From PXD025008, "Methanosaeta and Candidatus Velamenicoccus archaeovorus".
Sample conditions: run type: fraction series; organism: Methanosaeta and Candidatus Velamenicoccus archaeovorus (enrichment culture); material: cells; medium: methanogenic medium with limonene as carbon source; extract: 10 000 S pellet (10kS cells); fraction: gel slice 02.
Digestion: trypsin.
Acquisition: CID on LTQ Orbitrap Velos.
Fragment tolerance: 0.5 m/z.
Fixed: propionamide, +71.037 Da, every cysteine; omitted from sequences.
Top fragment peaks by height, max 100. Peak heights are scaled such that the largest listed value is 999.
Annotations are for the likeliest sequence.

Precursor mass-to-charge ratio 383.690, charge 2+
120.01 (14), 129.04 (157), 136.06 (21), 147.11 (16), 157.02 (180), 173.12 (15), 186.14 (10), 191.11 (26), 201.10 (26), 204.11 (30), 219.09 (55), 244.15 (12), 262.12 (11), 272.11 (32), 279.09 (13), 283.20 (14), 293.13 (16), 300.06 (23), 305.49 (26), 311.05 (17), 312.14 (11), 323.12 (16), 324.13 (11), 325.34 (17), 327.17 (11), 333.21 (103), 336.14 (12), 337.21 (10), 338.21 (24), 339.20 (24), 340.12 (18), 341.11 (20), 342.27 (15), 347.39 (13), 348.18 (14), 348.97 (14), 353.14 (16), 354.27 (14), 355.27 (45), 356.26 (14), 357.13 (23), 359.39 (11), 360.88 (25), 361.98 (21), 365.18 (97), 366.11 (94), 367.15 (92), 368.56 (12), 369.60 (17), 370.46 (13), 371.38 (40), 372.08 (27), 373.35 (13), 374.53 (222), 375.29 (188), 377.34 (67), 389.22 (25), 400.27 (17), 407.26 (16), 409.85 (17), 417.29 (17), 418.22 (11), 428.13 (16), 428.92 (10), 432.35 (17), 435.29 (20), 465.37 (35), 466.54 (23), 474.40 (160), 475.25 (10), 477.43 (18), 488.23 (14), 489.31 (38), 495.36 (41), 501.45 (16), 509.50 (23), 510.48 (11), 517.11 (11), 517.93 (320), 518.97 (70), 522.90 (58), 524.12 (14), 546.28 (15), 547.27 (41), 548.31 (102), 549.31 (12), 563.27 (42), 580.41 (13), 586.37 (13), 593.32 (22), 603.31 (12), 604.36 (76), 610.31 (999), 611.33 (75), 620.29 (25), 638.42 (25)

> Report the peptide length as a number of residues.
Its length is 7 residues.

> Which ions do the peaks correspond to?
* 204.11 = y2 +GK
* 495.36 = y4 +QY
* 610.31 = y5 +D
* 157.02 = b2 +GV
* 272.11 = b3 +D
* 563.27 = b5 +QY
* 620.29 = b6 +G
* 593.32 = y5-NH3
* 129.04 = a2 or y1-H2O
* 374.53 = p-H2O²⁺
* 136.06 = imm(Y)
* 611.33 = y5+i

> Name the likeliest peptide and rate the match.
{"GVDQYGK": "confident, 99%"}

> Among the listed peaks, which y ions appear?
y2, y4 and y5.

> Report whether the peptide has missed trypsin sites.
No missed cleavages.

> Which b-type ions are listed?
b2, b3, b5 and b6.

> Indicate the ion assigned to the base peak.
The peak at m/z 610.31 is assigned to y5, which represents the last 5 residues (DQYGK), charge 1+.